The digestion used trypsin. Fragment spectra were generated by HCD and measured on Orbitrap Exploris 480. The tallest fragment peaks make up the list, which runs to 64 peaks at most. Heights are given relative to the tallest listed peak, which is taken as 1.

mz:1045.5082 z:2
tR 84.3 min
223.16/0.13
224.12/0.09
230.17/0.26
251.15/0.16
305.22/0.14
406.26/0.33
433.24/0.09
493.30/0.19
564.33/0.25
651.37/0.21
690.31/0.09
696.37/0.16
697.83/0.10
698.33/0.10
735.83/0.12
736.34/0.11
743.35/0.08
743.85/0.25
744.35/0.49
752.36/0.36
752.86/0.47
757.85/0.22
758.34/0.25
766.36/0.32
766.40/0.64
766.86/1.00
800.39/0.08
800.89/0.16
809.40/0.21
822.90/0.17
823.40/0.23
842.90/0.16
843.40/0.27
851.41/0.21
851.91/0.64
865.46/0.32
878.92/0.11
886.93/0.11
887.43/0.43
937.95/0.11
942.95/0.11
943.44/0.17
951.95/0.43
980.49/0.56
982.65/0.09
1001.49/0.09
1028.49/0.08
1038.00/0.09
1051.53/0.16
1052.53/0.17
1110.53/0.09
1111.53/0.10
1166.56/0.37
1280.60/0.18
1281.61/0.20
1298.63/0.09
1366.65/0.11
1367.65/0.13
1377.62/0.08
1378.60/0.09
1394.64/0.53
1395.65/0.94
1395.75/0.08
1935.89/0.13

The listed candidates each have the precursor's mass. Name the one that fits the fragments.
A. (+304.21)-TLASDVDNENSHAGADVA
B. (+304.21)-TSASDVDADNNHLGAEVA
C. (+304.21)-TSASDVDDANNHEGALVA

Best fit: B
b and y ion matches: 1 for A, 17 for B and 13 for C.

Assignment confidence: 99%
Labelled peaks:
305.22	cleaved tag
406.26	b1
493.30	b2
564.33	b3
651.37	b4
696.37	y7
757.85	b12-17^2+
758.34	b12-17^2+ isotope
766.36	b12^2+
766.40	b5
822.90	b13^2+
823.40	b13^2+ isotope
842.90	b14-17^2+
843.40	b14-17^2+ isotope
851.41	b14^2+
865.46	b6
886.93	b15^2+
942.95	b16-17^2+
980.49	b7
1051.53	b8
1052.53	b8 isotope
1110.53	y11
1111.53	y11 isotope
1166.56	b9
1280.60	b10
1281.61	b10 isotope
1366.65	a11
1367.65	a11 isotope
1377.62	b11-17
1394.64	b11